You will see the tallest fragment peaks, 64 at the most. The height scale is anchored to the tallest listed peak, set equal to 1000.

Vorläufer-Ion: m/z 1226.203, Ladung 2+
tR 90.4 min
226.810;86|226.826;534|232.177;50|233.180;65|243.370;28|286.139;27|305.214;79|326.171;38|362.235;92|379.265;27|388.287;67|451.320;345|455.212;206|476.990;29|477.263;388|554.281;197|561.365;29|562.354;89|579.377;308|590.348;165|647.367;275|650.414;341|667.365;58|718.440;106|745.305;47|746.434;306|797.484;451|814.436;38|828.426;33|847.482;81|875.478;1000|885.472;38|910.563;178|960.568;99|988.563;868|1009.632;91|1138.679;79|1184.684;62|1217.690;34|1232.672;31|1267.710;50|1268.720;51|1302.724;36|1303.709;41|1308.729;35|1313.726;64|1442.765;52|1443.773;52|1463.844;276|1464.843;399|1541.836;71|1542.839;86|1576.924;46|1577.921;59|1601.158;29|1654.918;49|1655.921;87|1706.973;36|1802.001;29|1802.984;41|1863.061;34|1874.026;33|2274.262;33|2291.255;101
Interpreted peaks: {"int. DLG": 286.14, "tag ion": 305.21, "int. PVE": 326.17, "b1": 362.24, "y1": 451.32, "int. PVEE": 455.21, "b2": 477.26, "int. PVEEV": 554.28, "y2-H2O": 561.37, "a3": 562.35, "y2": 579.38, "b3": 590.35, "b4": 647.37, "y3": 650.41, "int. PVEEVI": 667.37, "a5": 718.44, "b5": 746.43, "y4": 797.48, "a6": 847.48, "b6": 875.48, "y5": 910.56, "a7": 960.57, "b7": 988.56, "y6": 1009.63, "y7": 1138.68, "b9": 1184.68, "precursor-NH3++": 1217.69, "y8": 1267.71, "y8 M+1": 1268.72, "b10": 1313.73, "b11": 1442.77, "b11 M+1": 1443.77, "y10": 1463.84, "y10 M+1": 1464.84, "b12": 1541.84, "b12 M+1": 1542.84, "y11": 1576.92, "y11 M+1": 1577.92, "b13": 1654.92, "b13 M+1": 1655.92, "b14": 1802.00}
ID: [TMTpro]-GDLGVEIPVEEVIFAQK[TMTpro]
Probability: 99%
Could also be: nothing close
Modifications: a TMTpro tag on the N-terminus and a TMTpro tag on K17
Chemical formula: C100[13C]14H185N21[15N]4O33
Matched intensity: 83%
Cleavages seen: 15 of 16
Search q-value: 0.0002

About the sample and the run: Digestion of the proteins employed trypsin. The instrument was Orbitrap Fusion Lumos.